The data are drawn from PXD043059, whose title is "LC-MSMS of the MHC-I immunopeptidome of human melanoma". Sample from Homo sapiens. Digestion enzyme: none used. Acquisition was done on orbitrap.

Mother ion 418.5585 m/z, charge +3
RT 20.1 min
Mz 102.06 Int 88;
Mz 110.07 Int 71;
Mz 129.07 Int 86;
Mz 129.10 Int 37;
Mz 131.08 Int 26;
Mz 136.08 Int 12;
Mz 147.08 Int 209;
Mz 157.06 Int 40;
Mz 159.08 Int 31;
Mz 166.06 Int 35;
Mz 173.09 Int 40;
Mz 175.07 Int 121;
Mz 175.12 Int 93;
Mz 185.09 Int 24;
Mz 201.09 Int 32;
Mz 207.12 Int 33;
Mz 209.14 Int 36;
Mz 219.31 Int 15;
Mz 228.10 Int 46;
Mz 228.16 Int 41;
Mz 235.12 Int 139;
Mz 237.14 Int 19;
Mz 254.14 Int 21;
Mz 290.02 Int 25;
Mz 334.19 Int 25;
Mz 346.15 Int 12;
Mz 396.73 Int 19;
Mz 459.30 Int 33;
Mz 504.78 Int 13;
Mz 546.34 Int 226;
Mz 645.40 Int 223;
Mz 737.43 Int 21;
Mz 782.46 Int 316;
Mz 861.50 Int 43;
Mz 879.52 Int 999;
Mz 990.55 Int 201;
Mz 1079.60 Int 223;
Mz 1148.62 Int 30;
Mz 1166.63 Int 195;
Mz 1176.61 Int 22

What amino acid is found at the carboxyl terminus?
The residue is arginine (R).

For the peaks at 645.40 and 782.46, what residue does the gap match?
The interval measures 137.06 and matches histidine (H), residue mass 137.06.

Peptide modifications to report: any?
None.

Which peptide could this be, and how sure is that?
SSAEPHVSGVKR
Match confidence: 0.99

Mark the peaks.
imm(E) 102.06; imm(H) 110.07; int SA-CO 131.08; a2 147.08; b2-H2O 157.06; int SA 159.08; int AE-CO 173.09; b2 175.07; y1 175.12; int AE 201.09; int PH-CO 207.12; int HV-CO 209.14; b3-H2O 228.10; int PH 235.12; int HV 237.14; int PHV 334.19; y4 459.30; y9 2+ 504.78; y5 546.34; y6 645.40; y7 782.46; y8-H2O 861.50; y8 879.52; y9-H2O 990.55; y10 1079.60; y11-H2O 1148.62; y11 1166.63

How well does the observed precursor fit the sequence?
Expected m/z 418.5581; deviation +1.0 ppm.

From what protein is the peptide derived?
Transcription intermediary factor 1-beta (TRIM28, Q13263), residues 459 to 470.

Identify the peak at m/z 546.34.
The m/z 546.34 peak is y5, meaning the last 5 residues (SGVKR), charge 1+.